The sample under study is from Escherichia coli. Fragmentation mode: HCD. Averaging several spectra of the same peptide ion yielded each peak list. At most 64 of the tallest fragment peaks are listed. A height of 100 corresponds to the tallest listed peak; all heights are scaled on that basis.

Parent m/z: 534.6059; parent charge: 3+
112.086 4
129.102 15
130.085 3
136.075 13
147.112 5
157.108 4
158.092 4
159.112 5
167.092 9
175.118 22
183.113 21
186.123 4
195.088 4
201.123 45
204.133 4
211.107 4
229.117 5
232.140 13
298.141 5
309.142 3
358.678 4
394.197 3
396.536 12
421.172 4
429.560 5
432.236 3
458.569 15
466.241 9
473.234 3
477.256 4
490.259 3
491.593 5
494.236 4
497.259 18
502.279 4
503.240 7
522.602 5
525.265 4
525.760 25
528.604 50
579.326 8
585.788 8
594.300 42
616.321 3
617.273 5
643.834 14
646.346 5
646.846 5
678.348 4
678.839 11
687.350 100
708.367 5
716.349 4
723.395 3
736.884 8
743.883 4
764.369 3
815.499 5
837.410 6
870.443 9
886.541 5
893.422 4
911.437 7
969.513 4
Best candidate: EVSVH[Carbamidomethyl]REEIYQR (secure, 98%)
Matched intensity: 65%
Bond coverage: 10 of 11
Taxon: Escherichia coli
Marked peaks: 112.09 R-NH3 immonium | 136.08 Y immonium | 157.11 y1-H2O+ | 158.09 y1-NH3+ | 175.12 y1+ | 201.12 a2+ | 211.11 b2-H2O+ | 229.12 b2+ | 298.14 b3-H2O+ | 429.56 y9+++ | 458.57 y10+++ | 466.24 y3+ | 491.59 y11+++ | 497.26 y7++ | 503.24 b8-H2O++ | 528.60 parent-H2O+++ | 579.33 y4+ | 585.79 y8-NH3++ | 594.30 y8++ | 643.83 y9++ | 678.35 y10-H2O++ | 678.84 y10-NH3++ | 687.35 y10++ | 708.37 y5+ | 736.88 y11++ | 837.41 y6+